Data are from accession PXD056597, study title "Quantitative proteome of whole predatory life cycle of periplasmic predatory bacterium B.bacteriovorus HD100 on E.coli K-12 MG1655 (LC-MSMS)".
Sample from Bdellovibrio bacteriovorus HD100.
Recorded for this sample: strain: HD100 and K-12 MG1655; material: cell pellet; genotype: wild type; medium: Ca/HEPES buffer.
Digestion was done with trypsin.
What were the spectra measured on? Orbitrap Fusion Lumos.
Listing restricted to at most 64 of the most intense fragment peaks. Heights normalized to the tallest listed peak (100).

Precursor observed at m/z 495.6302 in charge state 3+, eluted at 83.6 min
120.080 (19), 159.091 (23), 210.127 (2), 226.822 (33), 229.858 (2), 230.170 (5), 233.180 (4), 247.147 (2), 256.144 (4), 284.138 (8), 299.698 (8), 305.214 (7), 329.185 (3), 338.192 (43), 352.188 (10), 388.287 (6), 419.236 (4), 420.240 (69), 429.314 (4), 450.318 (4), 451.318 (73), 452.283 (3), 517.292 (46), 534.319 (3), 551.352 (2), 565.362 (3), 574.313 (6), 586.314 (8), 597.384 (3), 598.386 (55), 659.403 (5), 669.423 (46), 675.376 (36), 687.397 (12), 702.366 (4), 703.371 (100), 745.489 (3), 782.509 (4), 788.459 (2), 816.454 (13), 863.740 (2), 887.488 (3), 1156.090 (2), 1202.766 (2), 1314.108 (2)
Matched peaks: {"immonium F": 120.080, "immonium W": 159.091, "internal PW-CO": 256.144, "internal PW": 284.138, "y2^2": 299.698, "whole tag": 305.214, "b1": 420.240, "y1": 451.318, "b2": 517.292, "y2": 598.386, "y3": 669.423, "a3": 675.376, "b3": 703.371, "y4": 782.509, "a4": 788.459, "b4": 816.454, "b5": 887.488}
Possible identities: {"[TMTpro]-DPWLAFK[TMTpro]": "very strong"}
Chemical formula: C60[13C]14H111N11[15N]4O16
Calculated monoisotopic mass: 1483.8684 Da
Mass error: +0.2 ppm
Cleavages seen: 6 of 6
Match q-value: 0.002
From protein: Peptidase C39-like domain-containing protein (Bd1053, Q6MP16)
Measured neutral mass: 1483.869 Da